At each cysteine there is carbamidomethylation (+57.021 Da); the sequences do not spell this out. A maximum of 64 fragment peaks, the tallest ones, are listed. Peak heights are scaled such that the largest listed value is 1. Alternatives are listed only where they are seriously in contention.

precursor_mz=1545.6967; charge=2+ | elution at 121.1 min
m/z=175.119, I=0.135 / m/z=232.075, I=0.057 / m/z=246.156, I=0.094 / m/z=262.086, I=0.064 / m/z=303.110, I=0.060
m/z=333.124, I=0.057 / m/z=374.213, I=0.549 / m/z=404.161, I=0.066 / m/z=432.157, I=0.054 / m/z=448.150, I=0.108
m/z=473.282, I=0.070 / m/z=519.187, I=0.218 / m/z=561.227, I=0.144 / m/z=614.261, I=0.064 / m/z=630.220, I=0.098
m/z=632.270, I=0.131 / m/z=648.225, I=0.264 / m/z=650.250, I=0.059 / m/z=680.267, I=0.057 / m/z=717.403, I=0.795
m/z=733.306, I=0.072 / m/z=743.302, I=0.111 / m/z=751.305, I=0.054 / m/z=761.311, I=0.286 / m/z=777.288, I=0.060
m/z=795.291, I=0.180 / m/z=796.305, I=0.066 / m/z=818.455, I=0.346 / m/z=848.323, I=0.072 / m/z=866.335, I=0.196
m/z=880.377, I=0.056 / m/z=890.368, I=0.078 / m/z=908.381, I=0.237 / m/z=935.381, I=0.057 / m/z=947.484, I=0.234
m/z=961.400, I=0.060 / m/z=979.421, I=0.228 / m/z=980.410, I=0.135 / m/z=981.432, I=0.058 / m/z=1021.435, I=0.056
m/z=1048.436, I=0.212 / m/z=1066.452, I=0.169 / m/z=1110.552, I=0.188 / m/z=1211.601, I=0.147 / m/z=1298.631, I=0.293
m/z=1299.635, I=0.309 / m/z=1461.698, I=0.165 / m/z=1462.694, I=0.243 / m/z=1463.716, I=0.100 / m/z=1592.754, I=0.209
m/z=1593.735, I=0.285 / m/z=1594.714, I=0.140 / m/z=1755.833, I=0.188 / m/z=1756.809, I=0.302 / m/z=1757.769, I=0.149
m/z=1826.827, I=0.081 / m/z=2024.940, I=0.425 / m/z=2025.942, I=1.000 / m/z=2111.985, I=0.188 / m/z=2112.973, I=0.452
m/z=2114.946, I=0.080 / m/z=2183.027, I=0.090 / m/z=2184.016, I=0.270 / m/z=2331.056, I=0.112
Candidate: IDTCAAEFASPTAYMYSTYETPFVGAAR (prob. 0.99)
Bond coverage: 19 of 27; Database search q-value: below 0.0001; Precursor neutral mass: 3089.379 Da
What each peak is: 175.119 y1 | 232.075 int. CA | 246.156 y2 | 262.086 int. TC | 303.110 int. CAA | 333.124 int. TCA | 374.213 y4 | 404.161 int. TCAA | 432.157 int. CAAE | 448.150 int. DTCA | 473.282 y5 | 561.227 b5 | 614.261 b6-H2O | 632.270 b6 | 717.403 y7 | 743.302 b7-H2O | 761.311 b7 | 818.455 y8 | 890.368 b8-H2O | 908.381 b8 | 947.484 y9 | 961.400 b9-H2O | 979.421 b9 | 1048.436 b10-H2O | 1066.452 b10 | 1110.552 y10 | 1211.601 y11 | 1298.631 y12 | 1299.635 y12 isotope | 1461.698 y13 | 1462.694 y13 isotope | 1592.754 y14 | 1826.827 y16 | 2024.940 y18 | 2025.942 y18 isotope | 2111.985 y19 | 2112.973 y19 isotope | 2183.027 y20

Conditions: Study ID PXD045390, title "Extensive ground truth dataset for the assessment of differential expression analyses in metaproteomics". The proteins were cleaved with trypsin. Acquisition: HCD on Orbitrap Exploris 480.